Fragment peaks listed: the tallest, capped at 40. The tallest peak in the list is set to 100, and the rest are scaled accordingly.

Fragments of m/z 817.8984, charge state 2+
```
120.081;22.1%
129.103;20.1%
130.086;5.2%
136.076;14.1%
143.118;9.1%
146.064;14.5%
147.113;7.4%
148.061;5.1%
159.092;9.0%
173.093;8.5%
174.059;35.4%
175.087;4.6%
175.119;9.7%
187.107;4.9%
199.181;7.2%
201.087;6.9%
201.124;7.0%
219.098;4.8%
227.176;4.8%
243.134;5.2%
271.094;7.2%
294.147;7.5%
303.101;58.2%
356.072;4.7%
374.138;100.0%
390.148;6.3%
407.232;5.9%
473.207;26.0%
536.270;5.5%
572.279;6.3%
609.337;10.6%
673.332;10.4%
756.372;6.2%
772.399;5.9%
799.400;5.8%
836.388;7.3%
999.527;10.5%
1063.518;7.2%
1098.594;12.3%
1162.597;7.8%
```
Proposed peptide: [Acetyl]-MEAVVNLYHELM[Oxidation]K, probability 0.99
Formula: C72H115N17O22S2; Error: -1.3 ppm; Explained intensity: 78%; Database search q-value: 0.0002; From protein: Very long chain fatty acid elongase 1 (Elovl1, Q9JLJ5); Organism: Mus musculus; Neutral mass: 1633.782 Da; Order not shown by the fragments: N6-L7
Peak annotations:
m/z 374.14: b3
m/z 303.10: b2
m/z 174.06: b1
m/z 473.21: b4
m/z 129.10: y1-H2O
m/z 146.06: a1
m/z 136.08: Y immonium
m/z 1098.59: y9-CH4SO
m/z 609.34: y5-CH4SO
m/z 999.53: y8-CH4SO
m/z 673.33: y5
m/z 173.09: internal EA-CO
m/z 1162.60: y9
m/z 294.15: y2
m/z 147.11: y1
m/z 836.39: y6
m/z 1063.52: y8
m/z 201.09: internal EA
m/z 572.28: b5
m/z 407.23: y3
m/z 772.40: y6-CH4SO
m/z 799.40: b7
m/z 536.27: y4
m/z 130.09: y1-NH3
m/z 243.13: internal EL

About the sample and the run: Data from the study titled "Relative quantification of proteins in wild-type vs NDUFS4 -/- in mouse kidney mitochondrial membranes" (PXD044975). Biological source: Mus musculus. The study examines how loss of complex I subunit NDUFS4, in a mouse model of Leigh syndrome, affects complex I structure, assembly and function. This dataset gives label-free relative quantification of proteins in kidney mitochondrial membranes from wild-type and ndufs4 knockout littermates, with repeated injections of one sample per genotype. Conditions of this sample: material: kidney mitochondrial membranes; genotype: wild type; health: healthy; time: age 4-5 weeks. For digestion, trypsin was used. Fragmentation: HCD; instrument: Q Exactive HF.